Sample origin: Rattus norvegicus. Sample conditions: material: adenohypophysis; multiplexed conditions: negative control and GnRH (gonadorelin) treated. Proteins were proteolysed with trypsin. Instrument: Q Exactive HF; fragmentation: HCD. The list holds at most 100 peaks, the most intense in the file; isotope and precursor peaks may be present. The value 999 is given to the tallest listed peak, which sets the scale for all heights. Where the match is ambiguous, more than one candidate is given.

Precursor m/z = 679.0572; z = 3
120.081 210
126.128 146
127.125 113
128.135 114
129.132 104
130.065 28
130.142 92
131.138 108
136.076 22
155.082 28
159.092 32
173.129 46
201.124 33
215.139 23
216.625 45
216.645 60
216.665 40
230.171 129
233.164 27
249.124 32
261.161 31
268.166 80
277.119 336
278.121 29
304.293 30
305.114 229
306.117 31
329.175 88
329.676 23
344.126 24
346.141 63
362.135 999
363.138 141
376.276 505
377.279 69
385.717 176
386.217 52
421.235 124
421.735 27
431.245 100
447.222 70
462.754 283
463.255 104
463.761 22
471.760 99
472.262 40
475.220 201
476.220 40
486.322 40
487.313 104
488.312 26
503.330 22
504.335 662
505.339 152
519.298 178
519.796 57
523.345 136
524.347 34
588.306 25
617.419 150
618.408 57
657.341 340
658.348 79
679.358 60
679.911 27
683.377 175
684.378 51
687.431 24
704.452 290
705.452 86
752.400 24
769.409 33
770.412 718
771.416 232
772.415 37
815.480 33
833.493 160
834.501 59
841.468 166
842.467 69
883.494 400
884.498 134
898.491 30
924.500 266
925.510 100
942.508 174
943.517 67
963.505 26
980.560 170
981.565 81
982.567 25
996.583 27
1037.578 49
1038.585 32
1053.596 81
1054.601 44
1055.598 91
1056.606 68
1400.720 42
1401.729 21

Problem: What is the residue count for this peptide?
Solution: Peptide length = 14 residues.

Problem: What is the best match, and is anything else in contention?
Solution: [TMT6plex]-SNPELATLFESIQK[TMT6plex]
How sure: 0.99
Competing matches: none

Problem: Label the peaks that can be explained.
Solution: 120.08 (imm F); 126.13 (tag reporter); 127.13 (tag reporter); 128.14 (tag reporter); 129.13 (tag reporter); 130.14 (tag reporter); 131.14 (tag reporter); 173.13 (int. SI-CO); 201.12 (int. SI); 215.14 (int. TL); 230.17 (cleaved tag); 233.16 (int. LF-CO); 249.12 (int. FE-CO); 261.16 (int. LF); 277.12 (int. FE); 278.12 (int. FE iso1); 376.28 (y1); 377.28 (y1 iso1); 431.25 (b2); 486.32 (y2-H2O); 487.31 (y2-NH3); 488.31 (y2-NH3 iso1); 504.34 (y2); 505.34 (y2 iso1); 617.42 (y3); 657.34 (b4); 658.35 (b4 iso1); 687.43 (y4-NH3); 704.45 (y4); 705.45 (y4 iso1); 815.48 (y5-H2O); 833.49 (y5); 834.50 (y5 iso1); 841.47 (b6); 842.47 (b6 iso1); 924.50 (b7-H2O); 925.51 (b7-H2O iso1); 942.51 (b7); 943.52 (b7 iso1); 980.56 (y6); 981.57 (y6 iso1); 982.57 (y6 iso2); 1037.58 (b8-H2O); 1038.59 (b8-H2O iso1); 1055.60 (b8); 1056.61 (b8 iso1); 1400.72 (b11-H2O); 1401.73 (b11-H2O iso1)